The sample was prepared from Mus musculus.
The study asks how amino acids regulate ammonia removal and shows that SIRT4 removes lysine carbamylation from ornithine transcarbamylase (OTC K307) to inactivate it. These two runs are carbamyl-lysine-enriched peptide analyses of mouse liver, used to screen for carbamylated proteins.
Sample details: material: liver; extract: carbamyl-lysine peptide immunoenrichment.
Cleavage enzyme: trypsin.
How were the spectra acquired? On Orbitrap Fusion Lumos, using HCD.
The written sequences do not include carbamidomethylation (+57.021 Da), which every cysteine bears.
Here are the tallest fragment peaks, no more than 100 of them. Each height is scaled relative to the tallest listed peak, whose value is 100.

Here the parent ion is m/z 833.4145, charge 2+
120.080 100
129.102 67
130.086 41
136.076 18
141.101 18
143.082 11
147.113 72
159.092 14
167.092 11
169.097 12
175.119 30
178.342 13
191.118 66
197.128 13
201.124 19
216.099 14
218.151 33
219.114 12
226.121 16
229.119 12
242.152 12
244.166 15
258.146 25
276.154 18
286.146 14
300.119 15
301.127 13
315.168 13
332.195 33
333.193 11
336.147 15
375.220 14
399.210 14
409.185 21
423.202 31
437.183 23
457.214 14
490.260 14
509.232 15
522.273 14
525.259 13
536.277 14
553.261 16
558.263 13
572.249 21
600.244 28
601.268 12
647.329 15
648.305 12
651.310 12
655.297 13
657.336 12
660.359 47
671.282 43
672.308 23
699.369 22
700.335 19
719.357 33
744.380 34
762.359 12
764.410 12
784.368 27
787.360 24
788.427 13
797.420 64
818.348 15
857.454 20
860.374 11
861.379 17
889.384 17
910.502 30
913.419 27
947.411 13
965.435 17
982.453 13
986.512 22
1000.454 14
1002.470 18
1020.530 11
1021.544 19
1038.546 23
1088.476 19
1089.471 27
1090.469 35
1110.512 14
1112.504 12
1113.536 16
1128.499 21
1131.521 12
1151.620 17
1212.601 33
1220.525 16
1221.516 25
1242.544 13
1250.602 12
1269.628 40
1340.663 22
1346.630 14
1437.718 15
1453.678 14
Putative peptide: EVPAGPEELSWAAGPR
How sure: very likely
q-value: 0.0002; From protein: ATP-binding cassette sub-family B member 6 (Abcb6, Q9DC29); Residues the ladder does not order: E1-V2, P6-E7, S10-P15
Explained peaks:
y12	1269.628
y7	744.380
y14²⁺	719.357
y11	1212.601
y1	175.119
y13	1340.663
y9	986.512
y8	857.454
a2	201.124
y14	1437.718
immonium W	159.092
b2	229.119